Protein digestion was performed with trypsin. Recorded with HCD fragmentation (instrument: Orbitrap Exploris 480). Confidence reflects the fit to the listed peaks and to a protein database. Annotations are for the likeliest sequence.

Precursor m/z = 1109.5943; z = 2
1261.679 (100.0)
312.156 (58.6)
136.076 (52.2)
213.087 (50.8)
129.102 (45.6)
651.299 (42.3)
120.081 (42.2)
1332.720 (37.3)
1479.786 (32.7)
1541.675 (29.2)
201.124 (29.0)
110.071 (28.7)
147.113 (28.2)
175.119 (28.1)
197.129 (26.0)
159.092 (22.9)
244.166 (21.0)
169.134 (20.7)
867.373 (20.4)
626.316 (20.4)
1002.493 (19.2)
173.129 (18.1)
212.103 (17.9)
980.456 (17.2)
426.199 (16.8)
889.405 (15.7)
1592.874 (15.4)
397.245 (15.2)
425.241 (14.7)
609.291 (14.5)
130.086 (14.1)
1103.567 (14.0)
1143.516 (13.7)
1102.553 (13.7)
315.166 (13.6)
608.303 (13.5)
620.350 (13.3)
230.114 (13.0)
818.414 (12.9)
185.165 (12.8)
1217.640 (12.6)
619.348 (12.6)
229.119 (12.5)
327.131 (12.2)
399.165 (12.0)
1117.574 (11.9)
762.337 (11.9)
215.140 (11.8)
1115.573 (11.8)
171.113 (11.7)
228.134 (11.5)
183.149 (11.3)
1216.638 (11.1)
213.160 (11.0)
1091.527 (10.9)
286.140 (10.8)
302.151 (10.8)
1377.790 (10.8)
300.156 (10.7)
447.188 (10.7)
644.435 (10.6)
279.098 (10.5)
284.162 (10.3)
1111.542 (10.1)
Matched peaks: 147.113 y1 +K, 644.435 y6, 1261.679 y12, 1332.720 y13 +A, 1479.786 y14 +F, 1592.874 y15 +I, 201.124 b2 +SL, 315.166 b3 +N, 626.316 b6 +PDV, 129.102 y1-H2O, 130.086 y1-NH3, 608.303 b6-H2O, 609.291 b6-NH3, 173.129 a2, 312.156 PDV internal, 327.131 NPD internal, 425.241 PDVI internal, 426.199 NPDV internal, 120.081 Imm-F, 136.076 Imm-Y
Match: SLNPDVIFAPGNYGESALLIK [90%]
PTMs: none; Formula: C102H160N24O31; Calculated mass: 2217.1681 Da; Error: +2.7 ppm; Share of listed intensity explained: 45%; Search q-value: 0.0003; Precursor neutral mass: 2217.174 Da